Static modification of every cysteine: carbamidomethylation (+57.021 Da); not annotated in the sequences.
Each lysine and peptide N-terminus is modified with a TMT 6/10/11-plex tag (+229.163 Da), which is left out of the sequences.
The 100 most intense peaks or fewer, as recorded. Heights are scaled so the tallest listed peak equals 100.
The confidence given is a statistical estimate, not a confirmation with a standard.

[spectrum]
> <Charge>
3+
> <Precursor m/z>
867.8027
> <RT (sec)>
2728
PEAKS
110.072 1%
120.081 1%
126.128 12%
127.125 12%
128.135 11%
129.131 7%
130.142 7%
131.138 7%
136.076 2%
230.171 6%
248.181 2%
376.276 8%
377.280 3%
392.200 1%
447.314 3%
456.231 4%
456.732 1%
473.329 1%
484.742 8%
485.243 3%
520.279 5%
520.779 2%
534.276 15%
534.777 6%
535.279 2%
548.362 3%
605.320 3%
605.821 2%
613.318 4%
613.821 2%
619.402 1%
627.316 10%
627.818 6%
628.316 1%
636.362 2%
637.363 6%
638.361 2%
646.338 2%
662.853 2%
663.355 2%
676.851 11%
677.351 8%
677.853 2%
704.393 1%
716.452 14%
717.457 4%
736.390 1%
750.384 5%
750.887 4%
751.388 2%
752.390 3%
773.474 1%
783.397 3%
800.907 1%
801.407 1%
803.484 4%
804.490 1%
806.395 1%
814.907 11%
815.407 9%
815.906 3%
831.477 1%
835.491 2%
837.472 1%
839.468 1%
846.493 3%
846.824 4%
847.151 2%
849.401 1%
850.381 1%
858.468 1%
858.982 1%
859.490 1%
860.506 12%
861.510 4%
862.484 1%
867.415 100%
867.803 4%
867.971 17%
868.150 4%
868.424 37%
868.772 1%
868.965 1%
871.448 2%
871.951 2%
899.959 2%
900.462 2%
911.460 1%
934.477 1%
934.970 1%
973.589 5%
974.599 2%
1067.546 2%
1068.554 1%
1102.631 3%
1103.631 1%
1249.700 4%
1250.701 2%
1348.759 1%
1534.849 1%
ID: SSNAGHQGVWVFEIGSPATAK
Match confidence: almost certain
Alternative assignments: none
Modified residues: only the fixed ones; Chemical formula: C111[13C]8H183N29[15N]2O34; Theoretical neutral mass: 2600.3753 Da; Precursor error: +4.2 ppm; Bond coverage: 16 of 20; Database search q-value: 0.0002; Order not shown by the fragments: S1-G5
What each peak is: 376.28 [y1], 447.31 [y2], 548.36 [y3], 619.40 [y4], 716.45 [y5], 803.48 [y6], 860.51 [y7], 973.59 [y8], 1102.63 [y9], 1249.70 [y10], 1348.76 [y11], 1534.85 [y12], 646.34 [b5], 783.40 [b6], 392.20 [b6(2+)], 911.46 [b7], 456.23 [b7(2+)], 484.74 [b8(2+)], 1067.55 [b9], 534.28 [b9(2+)], 627.32 [b10(2+)], 676.85 [b11(2+)], 750.38 [b12(2+)], 814.91 [b13(2+)], 871.45 [b14(2+)], 899.96 [b15(2+)], 806.40 [b13-17(2+)], 934.48 [b16-18(2+)], 867.80 [p(3+)], 110.07 [immonium H], 120.08 [immonium F], 230.17 [whole tag], 126.13 [reporter], 127.13 [reporter], 128.14 [reporter], 129.13 [reporter], 130.14 [reporter], 131.14 [reporter], 377.28 [y1 13C], 456.73 [b7(2+) 13C], 485.24 [b8(2+) 13C], 534.78 [b9(2+) 13C], 535.28 [b9(2+) 13C2], 627.82 [b10(2+) 13C], 628.32 [b10(2+) 13C2], 677.35 [b11(2+) 13C], 677.85 [b11(2+) 13C2], 717.46 [y5 13C], 750.89 [b12(2+) 13C], 751.39 [b12(2+) 13C2], 804.49 [y6 13C], 815.41 [b13(2+) 13C], 815.91 [b13(2+) 13C2], 861.51 [y7 13C], 871.95 [b14(2+) 13C], 900.46 [b15(2+) 13C], 934.97 [b16-18(2+) 13C], 974.60 [y8 13C], 1068.55 [b9 13C], 1103.63 [y9 13C], 1250.70 [y10 13C]

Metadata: In terms of species, the sample is from Rattus norvegicus. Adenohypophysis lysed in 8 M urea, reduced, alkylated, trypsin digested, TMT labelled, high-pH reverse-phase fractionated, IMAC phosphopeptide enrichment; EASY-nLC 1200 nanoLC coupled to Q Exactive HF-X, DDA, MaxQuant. Conditions of this sample: material: adenohypophysis; multiplexed conditions: negative control and GnRH (gonadorelin) treated. Digestion protease: trypsin. Peptide fragmentation: HCD.